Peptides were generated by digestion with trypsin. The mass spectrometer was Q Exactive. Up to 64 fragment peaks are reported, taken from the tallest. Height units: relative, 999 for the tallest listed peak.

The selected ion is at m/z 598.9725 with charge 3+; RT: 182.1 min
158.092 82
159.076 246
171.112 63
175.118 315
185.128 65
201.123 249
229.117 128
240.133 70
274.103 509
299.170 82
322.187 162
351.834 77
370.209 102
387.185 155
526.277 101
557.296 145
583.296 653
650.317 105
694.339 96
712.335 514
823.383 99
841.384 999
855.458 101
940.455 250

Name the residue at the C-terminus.
R = arginine.

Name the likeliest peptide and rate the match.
{"SADLVALNAVEEGGFFR": "very strong"}

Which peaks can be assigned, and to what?
175.118 = y1 | 322.187 = y2 | 526.277 = y4 | 583.296 = y5 | 712.335 = y6 | 841.384 = y7 | 940.455 = y8 | 159.076 = b2 | 274.103 = b3 | 387.185 = b4 | 557.296 = b6 | 855.458 = b9 | 158.092 = y1-NH3 | 694.339 = y6-H2O | 823.383 = y7-H2O | 171.112 = internal VA | 185.128 = internal AL | 201.123 = internal DL-CO | 229.117 = internal DL | 299.170 = internal ALN | 370.209 = internal ALNA